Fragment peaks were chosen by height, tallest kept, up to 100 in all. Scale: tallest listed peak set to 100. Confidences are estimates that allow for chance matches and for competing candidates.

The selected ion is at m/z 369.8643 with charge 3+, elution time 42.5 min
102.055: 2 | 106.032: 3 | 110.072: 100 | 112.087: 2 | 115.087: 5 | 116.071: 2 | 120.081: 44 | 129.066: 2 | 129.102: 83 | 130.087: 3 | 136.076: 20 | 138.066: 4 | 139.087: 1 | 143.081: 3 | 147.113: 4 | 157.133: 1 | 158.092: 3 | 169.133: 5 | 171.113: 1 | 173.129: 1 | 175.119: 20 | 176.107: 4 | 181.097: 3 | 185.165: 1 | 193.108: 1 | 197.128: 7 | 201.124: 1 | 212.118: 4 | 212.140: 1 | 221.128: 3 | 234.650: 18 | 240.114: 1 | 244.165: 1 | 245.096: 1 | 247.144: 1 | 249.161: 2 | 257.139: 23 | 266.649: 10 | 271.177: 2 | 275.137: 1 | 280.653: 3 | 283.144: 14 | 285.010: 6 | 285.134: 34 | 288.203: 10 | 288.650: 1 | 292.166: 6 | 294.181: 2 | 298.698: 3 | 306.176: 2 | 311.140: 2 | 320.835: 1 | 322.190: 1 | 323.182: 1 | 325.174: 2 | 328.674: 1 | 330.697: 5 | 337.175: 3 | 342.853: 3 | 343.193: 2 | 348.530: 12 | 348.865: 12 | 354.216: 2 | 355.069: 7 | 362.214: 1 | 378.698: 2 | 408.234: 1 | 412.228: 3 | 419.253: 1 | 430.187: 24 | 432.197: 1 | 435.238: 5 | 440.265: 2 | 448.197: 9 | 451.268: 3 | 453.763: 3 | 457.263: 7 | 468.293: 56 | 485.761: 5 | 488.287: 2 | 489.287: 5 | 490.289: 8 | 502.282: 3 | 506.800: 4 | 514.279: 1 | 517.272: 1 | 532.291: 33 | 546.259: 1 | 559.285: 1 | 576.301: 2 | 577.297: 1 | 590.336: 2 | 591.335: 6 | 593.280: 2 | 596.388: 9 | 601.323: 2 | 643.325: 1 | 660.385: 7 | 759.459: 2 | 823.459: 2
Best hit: HFYKPM(ox)LR (confidence 0.99)
Molecular formula: C52H78N14O11S; Matched intensity: 66%; Bonds covered: 7 of 7; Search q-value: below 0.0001; Source protein: Diacylglycerol O-acyltransferase 1 (Dgat1, Q9Z2A7); Organism: Mus musculus; Precursor neutral mass: 1106.571 Da
Ion assignments: y1 +R (175.119) | y2 +L (288.203) | y3 +M(ox) (435.238) | y4 +P (532.291) | y4(2+) (266.649) | y5 +K (660.385) | y5(2+) (330.697) | y6(2+) +Y (412.228) | y7(2+) +F (485.761) | b2 +HF (285.134) | b3 +Y (448.197) | b4(2+) +K (288.650) | b5(2+) +P (337.175) | y1-NH3 (158.092) | y2-NH3 (271.177) | y4-CH4SO (468.293) | y4-H2O (514.279) | y4-CH4SO(2+) (234.650) | y5-CH4SO (596.388) | y5-CH4SO(2+) (298.698) | y7-CH4SO(2+) (453.763) | b3-H2O (430.187) | a2 (257.139) | prec-CH4SO(3+) (348.530) | PM(ox) internal (245.096) | FY-CO internal (283.144) | YK internal (292.166) | FY internal (311.140) | H immonium (110.072) | R-NH3 immonium (112.087) | F immonium (120.081) | Y immonium (136.076) | prec-CH4SO(3+) isotope (348.865)

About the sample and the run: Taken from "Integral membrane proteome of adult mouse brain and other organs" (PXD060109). The biological material was derived from Mus musculus. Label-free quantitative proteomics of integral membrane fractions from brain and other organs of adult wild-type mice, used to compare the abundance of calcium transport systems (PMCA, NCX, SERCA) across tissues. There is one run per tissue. Conditions of this sample: genotype: wild type; material: intestine; extract: integral membrane fraction (carbonate-extracted); time: adult. enzyme=trypsin.